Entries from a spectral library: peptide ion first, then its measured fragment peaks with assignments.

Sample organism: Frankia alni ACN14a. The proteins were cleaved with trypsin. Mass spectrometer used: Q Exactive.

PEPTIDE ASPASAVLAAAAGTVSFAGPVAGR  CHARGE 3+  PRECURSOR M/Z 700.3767
159.076	13 [b_2],
159.092	11,
169.097	15 [internal PA],
169.133	9 [internal PV-CO],
173.092	9,
173.128	9 [internal TV-CO],
175.119	32 [y_1],
185.129	11 [internal LA],
185.165	33 [internal VL-CO],
197.129	13 [internal PV],
199.181	13,
201.088	9,
201.123	12 [internal TV],
212.103	10,
213.160	28 [internal VL],
215.138	9,
227.176	11,
232.139	11 [y_2],
238.119	11 [b_3-H2O],
242.150	14,
246.155	9,
256.129	14 [b_3],
303.175	9 [y_3],
326.243	9,
327.166	20 [b_4],
341.199	14,
342.205	15,
376.719	16,
412.238	11,
426.229	11,
482.273	9 [y_5-NH3],
499.300	30 [y_5],
539.316	12 [internal PASAVL],
548.283	13,
556.321	97 [y_6],
558.343	11,
566.313	10,
584.309	12 [b_7],
610.358	19,
627.358	70 [y_7],
681.397	16,
697.396	9 [b_8],
729.427	14,
741.434	11,
745.383	10,
752.430	14,
768.436	11 [b_9],
774.427	43 [y_8],
823.481	8,
839.463	13 [b_10],
844.450	9,
845.443	9,
861.459	100 [y_9],
892.479	9 [b_11-H2O],
916.492	11,
960.525	19 [y_10],
963.476	29,
1016.621	11,
1044.547	8 [y_11-NH3],
1045.549	14,
1061.581	10 [y_11],
1076.554	13,
1118.598	21 [y_12],
1189.640	25 [y_13]
Estimated confidence: 0.99

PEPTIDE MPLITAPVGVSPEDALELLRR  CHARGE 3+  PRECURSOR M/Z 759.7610
159.092	5,
169.134	3 [internal PV-CO],
175.119	12 [y_1],
181.097	4,
183.149	11 [internal PL-CO],
197.129	4 [internal PV],
199.180	4,
201.106	6 [a_2],
211.144	21 [internal PL],
227.103	3 [internal PE],
229.100	7 [b_2],
254.149	3 [internal PVG],
268.166	2 [internal APV],
274.188	2,
294.182	3,
324.175	5 [b_3-H2O],
324.228	14 [internal PLI],
325.227	4,
342.185	52 [b_3],
353.219	3 [internal PVGV],
365.219	3,
407.265	7,
409.230	6,
425.276	3 [internal PLIT],
427.275	9 [y_3-NH3],
435.780	4 [y_7++],
440.252	3 [internal PVGVS],
455.270	8 [b_4],
478.303	6,
496.325	4,
538.309	3 [b_5-H2O],
556.325	3 [b_5],
557.394	3 [y_4],
595.310	3,
606.341	3 [y_10++],
609.345	3 [b_6-H2O],
627.356	3 [b_6],
649.859	4 [y_11++],
727.902	10 [y_13++],
735.378	3,
770.344	3,
777.440	5 [y_14++],
781.372	6,
816.958	4 [y_15-H2O++],
817.455	8 [y_15-NH3++],
825.963	100 [y_15++],
837.456	3,
852.969	3 [y_16-NH3++],
861.481	34 [y_16++],
870.555	17 [y_7],
889.992	3,
890.494	4,
903.003	2 [y_17-H2O++],
903.506	3 [y_17-H2O++ iso1],
912.006	81 [y_17++],
925.488	2,
968.550	32 [y_18++],
1025.091	18 [y_19++],
1073.619	6 [y_20++],
1194.649	4 [y_10-NH3],
1211.669	3 [y_10],
1281.679	4 [y_11-NH3],
1298.704	3 [y_11],
1437.774	3 [y_13-NH3]
Estimated confidence: 0.99

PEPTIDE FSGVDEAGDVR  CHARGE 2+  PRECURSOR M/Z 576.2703
84.045	3 [imm(E-H2O)],
84.081	4,
86.097	5,
101.072	3,
102.055	2 [imm(E)],
110.072	19,
120.081	100 [imm(F)],
129.102	26 [internal GV-CO],
136.076	4,
145.061	2 [internal SG],
147.113	2,
157.097	5 [internal GV],
158.092	3 [y_1-NH3],
159.092	3,
162.091	10,
166.061	3,
169.061	3,
175.119	19 [y_1],
186.087	8,
189.102	4,
199.108	3,
207.113	49 [a_2],
209.104	3,
215.103	2 [internal VD],
216.135	4,
217.098	11 [b_2-H2O],
226.119	4 [internal SGV-H2O],
235.106	24 [b_2],
244.131	4 [internal SGV],
244.165	9,
245.076	5 [internal DE],
257.125	6,
272.125	4 [internal GVD],
274.119	32 [b_3-H2O],
274.187	88 [y_2],
288.203	3,
292.129	16 [b_3],
308.170	3,
336.677	9,
345.191	4,
355.070	3,
359.156	5 [internal SGVD],
363.203	18 [a_4],
385.203	11,
391.198	3 [b_4],
400.230	6,
446.236	11 [y_4],
467.223	3,
517.274	25 [y_5],
526.240	2,
535.292	4,
569.973	2,
628.303	4 [y_6-H2O],
646.316	28 [y_6],
655.336	3,
672.347	3,
743.335	2 [y_7-H2O],
744.324	2,
745.386	3,
761.343	68 [y_7],
769.401	2,
860.411	8 [y_8],
917.432	42 [y_9],
1004.464	21 [y_10]
Estimated confidence: 0.99

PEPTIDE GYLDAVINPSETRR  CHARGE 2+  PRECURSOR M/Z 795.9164
112.087	4 [imm(R-NH3)],
136.076	5 [imm(Y)],
171.113	3 [internal AV],
175.119	23 [y_1],
186.123	3,
193.097	13 [a_2],
214.118	3,
221.092	16 [b_2],
233.128	3,
300.155	3 [internal LDA],
334.177	4 [b_3],
373.201	3,
392.182	3 [internal YLD],
399.224	4 [internal LDAV],
407.154	6,
415.241	3 [y_3-NH3],
430.222	7 [y_7++],
432.267	10 [y_3],
449.204	7 [b_4],
486.765	9 [y_8++],
492.248	5 [a_5],
503.248	3,
506.224	3,
520.240	13 [b_5],
536.299	6 [y_9++],
571.285	3 [internal PSETR],
571.818	100 [y_10++],
574.288	3,
591.318	4 [a_6],
619.308	13 [b_6],
629.331	8 [y_11++],
685.341	5,
685.874	9 [y_12++],
703.353	3,
727.384	3 [y_6-H2O],
728.371	19 [y_6-NH3],
732.396	3 [b_7],
745.399	17 [y_6],
767.399	3 [y_13++],
773.907	5,
778.397	5,
781.408	3,
786.911	12 [prec-H2O++],
787.409	14 [prec-NH3++],
798.416	4,
799.407	3,
816.422	4,
834.923	3,
842.414	19 [y_7-NH3],
859.439	11 [y_7],
897.484	3,
954.506	3 [y_8-H2O],
955.496	21 [y_8-NH3],
968.505	3,
972.522	13 [y_8],
1054.564	7 [y_9-NH3],
1071.590	3 [y_9],
1125.594	4 [y_10-NH3],
1142.626	3 [y_10],
1215.646	3,
1240.634	8 [y_11-NH3],
1257.653	4 [y_11],
1416.713	6 [b_13],
1434.722	7
Estimated confidence: 0.99